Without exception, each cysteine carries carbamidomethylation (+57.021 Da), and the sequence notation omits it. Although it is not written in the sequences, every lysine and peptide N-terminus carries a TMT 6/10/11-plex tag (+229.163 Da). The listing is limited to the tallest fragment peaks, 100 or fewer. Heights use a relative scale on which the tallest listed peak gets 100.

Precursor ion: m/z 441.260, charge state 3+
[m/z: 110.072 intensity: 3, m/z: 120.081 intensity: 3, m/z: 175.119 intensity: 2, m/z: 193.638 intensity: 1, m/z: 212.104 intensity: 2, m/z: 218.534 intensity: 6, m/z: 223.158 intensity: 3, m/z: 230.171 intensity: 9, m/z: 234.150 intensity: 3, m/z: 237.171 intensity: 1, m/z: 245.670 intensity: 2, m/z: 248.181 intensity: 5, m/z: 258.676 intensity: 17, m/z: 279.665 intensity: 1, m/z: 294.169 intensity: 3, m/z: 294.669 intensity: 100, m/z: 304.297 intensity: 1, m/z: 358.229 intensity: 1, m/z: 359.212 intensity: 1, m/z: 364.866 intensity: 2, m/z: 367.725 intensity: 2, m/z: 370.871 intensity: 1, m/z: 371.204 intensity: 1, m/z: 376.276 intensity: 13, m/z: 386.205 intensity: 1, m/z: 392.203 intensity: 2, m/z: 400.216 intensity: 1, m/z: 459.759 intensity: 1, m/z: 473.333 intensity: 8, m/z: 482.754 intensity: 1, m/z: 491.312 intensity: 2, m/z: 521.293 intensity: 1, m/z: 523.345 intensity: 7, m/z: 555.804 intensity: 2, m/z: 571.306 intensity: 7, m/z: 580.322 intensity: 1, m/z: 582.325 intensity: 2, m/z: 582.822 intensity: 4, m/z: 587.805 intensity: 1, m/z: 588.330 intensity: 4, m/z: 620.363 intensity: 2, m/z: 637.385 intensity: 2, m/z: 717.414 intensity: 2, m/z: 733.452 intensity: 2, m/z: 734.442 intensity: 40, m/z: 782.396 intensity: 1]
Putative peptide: RSDPNFK - 99%
Modifications: only the fixed ones | Monoisotopic mass: 1320.7556 Da | Cleavages seen: 5 of 6 | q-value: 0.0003 | Protein: Mitochondrial import receptor subunit TOM20 homolog (Tomm20, Q62760) | Observed mass: 1320.758 Da | Stretches of unproven order: S2-D3
Fragment matches:
* 376.276 = y1
* 523.345 = y2
* 637.385 = y3
* 734.442 = y4
* 367.725 = y4^2+
* 193.638 = b1^2+
* 588.330 = b3
* 294.669 = b3^2+
* 400.216 = b5^2+
* 620.363 = y3-NH3
* 717.414 = y4-NH3
* 359.212 = y4-NH3^2+
* 571.306 = b3-NH3
* 782.396 = b5-NH3
* 212.104 = internal-PN
* 120.081 = immonium F
* 230.171 = tag ion

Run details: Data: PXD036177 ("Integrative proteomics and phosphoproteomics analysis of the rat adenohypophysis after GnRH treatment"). Source organism: Rattus norvegicus. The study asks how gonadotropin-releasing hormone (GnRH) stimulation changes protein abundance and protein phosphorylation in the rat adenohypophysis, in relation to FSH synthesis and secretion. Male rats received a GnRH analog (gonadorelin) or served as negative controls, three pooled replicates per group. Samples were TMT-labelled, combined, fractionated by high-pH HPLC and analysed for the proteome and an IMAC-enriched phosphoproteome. Conditions of this sample: material: adenohypophysis; multiplexed conditions: negative control and GnRH (gonadorelin) treated. The sample was digested using trypsin. Instrument used: Q Exactive HF. Fragmentation used: HCD.